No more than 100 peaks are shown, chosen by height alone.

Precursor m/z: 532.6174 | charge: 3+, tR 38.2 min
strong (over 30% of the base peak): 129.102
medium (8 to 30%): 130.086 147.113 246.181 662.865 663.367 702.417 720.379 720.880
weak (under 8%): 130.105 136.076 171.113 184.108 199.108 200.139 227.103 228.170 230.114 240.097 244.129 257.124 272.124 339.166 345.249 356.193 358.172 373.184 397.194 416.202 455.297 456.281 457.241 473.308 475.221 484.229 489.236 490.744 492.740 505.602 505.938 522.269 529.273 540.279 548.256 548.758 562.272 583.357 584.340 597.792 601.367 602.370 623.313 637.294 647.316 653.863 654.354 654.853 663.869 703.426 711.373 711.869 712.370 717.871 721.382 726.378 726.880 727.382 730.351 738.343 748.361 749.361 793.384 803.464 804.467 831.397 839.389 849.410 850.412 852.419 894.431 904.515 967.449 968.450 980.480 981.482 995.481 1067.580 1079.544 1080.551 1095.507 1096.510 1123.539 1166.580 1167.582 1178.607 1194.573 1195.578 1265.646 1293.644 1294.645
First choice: [Carbamidomethyl]-VDTRYTTTQQVVK (prob. 85%) or other (prob. 15%)
Mods: carbamidomethylation on the N-terminus
Chemical formula: C68H114N20O24
Mass error: -0.7 ppm
Explained intensity: 73%
Observed mass: 1594.830 Da
What each peak is: a(1) (129.102); y(1)-NH3 (130.086); a(1)+i (130.105); immonium Y (136.076); y(1) (147.113); y(2)-H2O (228.170); int. TQ (230.114); a(2) (244.129); y(2) (246.181); int. QQ (257.124); b(2) (272.124); y(3) (345.249); int. QQV (356.193); int. TQQ (358.172); int. DTR (373.184); b(6)²⁺ (397.194); y(4)-H2O (455.297); y(4)-NH3 (456.281); int. TQQV (457.241); y(4) (473.308); b(8)-H2O²⁺ (489.236); int. TRYT (522.269); b(4) (529.273); b(9)²⁺ (562.272); y(5)-NH3 (584.340); y(5) (601.367); y(5)+i (602.370); y(11)-H2O²⁺ (653.863); y(11)-NH3²⁺ (654.354); y(11)-NH3²⁺+i (654.853); y(11)²⁺ (662.865); y(11)²⁺+i (663.367); y(11)²⁺+2i (663.869); y(6) (702.417); y(6)+i (703.426); y(12)-H2O²⁺ (711.373); y(12)-NH3²⁺ (711.869); y(12)-NH3²⁺+i (712.370); y(12)²⁺ (720.379); y(12)²⁺+i (720.880); y(12)²⁺+2i (721.382); b(6) (793.384); y(7) (803.464); y(7)+i (804.467); b(7) (894.431); y(8) (904.515); b(8) (995.481); y(9) (1067.580); b(9) (1123.539)

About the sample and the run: The protease used was trypsin. Measured on Orbitrap Exploris 480 (HCD).